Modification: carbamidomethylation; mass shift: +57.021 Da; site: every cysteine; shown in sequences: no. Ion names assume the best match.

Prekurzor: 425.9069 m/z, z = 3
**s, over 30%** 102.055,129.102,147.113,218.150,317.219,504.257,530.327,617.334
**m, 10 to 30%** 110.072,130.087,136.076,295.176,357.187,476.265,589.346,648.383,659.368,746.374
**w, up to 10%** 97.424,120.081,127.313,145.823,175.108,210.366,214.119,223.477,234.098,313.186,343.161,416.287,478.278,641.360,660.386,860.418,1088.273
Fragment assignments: 102.055 (immonium E), 120.081 (immonium F), 129.102 (y(1)-H2O), 130.087 (y(1)-NH3), 147.113 (y(1)), 214.119 (NV internal), 218.150 (y(2)), 313.186 (NVV internal), 317.219 (y(3)), 343.161 (ENV internal), 357.187 (b(3)), 416.287 (y(4)), 504.257 (b(4)), 530.327 (y(5)), 589.346 (a(5)), 617.334 (b(5)), 641.360 (y(6)-H2O), 659.368 (y(6)), 746.374 (b(6)), 860.418 (b(7))
Candidate sequences:
  AREFLENVVAK: almost certain, 99%
PTMs: none
Formula: C57H94N16O17
Monoisotopic mass: 1274.6983 Da
Share of listed intensity explained: 78%
Bond coverage: 8 of 10
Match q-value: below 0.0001
Protein: Large ribosomal subunit protein uL22 (rpl22p, A0A060HD96)
Organism: Nitrososphaera viennensis
Precursor neutral mass: 1274.699 Da
Order not fixed by the main ion series: A1-E3

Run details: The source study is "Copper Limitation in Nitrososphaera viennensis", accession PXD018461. In terms of species, the sample is from Nitrososphaera viennensis EN76. Biomass filtered, bead-beating lysis, TRIzol protein extraction, methanol/acetone wash, in-solution Lys-C/trypsin digestion, desalting; 0.5 µg peptides on EASY-Spray C18, label-free DDA HCD on Q Exactive Plus. Sample conditions: strain: EN76; material: cells; treatment: copper limitation (TETA chelator); time: 13 days; extract: TRIzol protein extract. Proteins were subjected to digestion with trypsin. Mass spectrometer: Q Exactive Plus. These are deconvoluted peaks, so an ion of higher charge, the precursor included, can appear at its 1+ m/z.